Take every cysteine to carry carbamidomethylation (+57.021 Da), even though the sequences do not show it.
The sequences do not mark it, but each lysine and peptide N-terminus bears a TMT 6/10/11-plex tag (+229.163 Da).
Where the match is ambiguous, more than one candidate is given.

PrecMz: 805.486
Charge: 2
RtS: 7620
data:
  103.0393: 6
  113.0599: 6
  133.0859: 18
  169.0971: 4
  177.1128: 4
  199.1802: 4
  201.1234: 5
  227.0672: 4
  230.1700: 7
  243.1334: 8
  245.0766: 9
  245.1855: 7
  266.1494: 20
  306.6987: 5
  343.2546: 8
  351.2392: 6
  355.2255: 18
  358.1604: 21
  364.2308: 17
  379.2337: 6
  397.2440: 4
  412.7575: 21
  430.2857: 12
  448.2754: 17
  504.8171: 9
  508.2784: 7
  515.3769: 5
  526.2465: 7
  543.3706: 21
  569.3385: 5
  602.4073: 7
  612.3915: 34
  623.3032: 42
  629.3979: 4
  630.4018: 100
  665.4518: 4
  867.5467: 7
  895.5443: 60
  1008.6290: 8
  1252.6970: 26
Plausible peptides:
1) LSLSPPAIEDLLL - 99%
Chemical formula: C72[13C]4H129N14[15N]O22 | Monoisotopic mass: 1608.9541 Da | Bonds covered: 8 of 12 | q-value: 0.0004 | Specificity: one end was not made by the enzyme
Explained peaks:
m/z 245.1855: y2
m/z 343.2546: b1
m/z 430.2857: b2
m/z 543.3706: b3
m/z 630.4018: b4
m/z 895.5443: b7
m/z 1008.6290: b8
m/z 1252.6970: b10
m/z 612.3915: b4-H2O
m/z 515.3769: a3
m/z 602.4073: a4
m/z 867.5467: a7
m/z 169.0971: internal-PA
m/z 201.1234: internal-SL
m/z 227.0672: internal-ED-H2O
m/z 243.1334: internal-IE
m/z 245.0766: internal-ED
m/z 266.1494: internal-PPA
m/z 358.1604: internal-IED
m/z 379.2337: internal-PPAI
m/z 508.2784: internal-PPAIE
m/z 526.2465: internal-PAIED
m/z 623.3032: internal-PPAIED
m/z 230.1700: whole tag

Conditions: Sample organism: Equus caballus. Conditions of this sample: material: saliva; mixed conditions: acute abdominal disease and healthy horses with pooled internal standard. Enzyme used for proteolysis: trypsin. Instrument for these spectra: Q Exactive Plus.